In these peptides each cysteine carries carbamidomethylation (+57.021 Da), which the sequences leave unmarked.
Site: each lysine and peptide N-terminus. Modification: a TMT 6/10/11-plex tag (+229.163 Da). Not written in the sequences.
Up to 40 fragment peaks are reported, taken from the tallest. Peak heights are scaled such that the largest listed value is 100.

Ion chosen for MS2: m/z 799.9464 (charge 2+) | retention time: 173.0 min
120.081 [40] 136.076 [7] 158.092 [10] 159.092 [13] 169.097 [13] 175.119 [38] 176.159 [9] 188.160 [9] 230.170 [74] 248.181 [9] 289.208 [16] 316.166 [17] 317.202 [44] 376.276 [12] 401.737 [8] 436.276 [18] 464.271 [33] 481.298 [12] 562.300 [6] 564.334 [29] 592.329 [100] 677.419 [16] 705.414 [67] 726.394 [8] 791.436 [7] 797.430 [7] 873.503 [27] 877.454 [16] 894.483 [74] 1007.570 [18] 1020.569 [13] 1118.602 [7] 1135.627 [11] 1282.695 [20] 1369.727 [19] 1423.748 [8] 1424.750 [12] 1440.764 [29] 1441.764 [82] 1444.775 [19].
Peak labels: 175.119 = y1 | 726.394 = y6 | 797.430 = y7 | 894.483 = y8 | 1007.570 = y9 | 1135.627 = y10 | 1282.695 = y11 | 317.202 = b1 | 464.271 = b2 | 592.329 = b3 | 705.414 = b4 | 873.503 = b6 | 1020.569 = b7 | 158.092 = y1-NH3 | 562.300 = y5-NH3 | 877.454 = y8-NH3 | 1118.602 = y10-NH3 | 289.208 = a1 | 436.276 = a2 | 564.334 = a3 | 677.419 = a4 | 791.436 = p-NH3^2 | 169.097 = internal PA | 316.166 = internal PAF | 120.081 = imm F | 230.170 = tag ion
Likeliest peptide: SFQLPAFFSGLR, probability 99%
Chemical formula: C74[13C]4H116N17[15N]O18
Calculated monoisotopic mass: 1597.8820 Da
Share of listed intensity explained: 75%
Bonds covered: 8 of 11
Source protein: Isoform 3 of Formin-1 (FMN1, Q68DA7-3)
Location: 270-281
Organism: Homo sapiens

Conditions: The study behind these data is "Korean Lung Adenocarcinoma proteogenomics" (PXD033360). Taxon: Homo sapiens. The sample was digested using trypsin. Instrument: Q Exactive, HCD.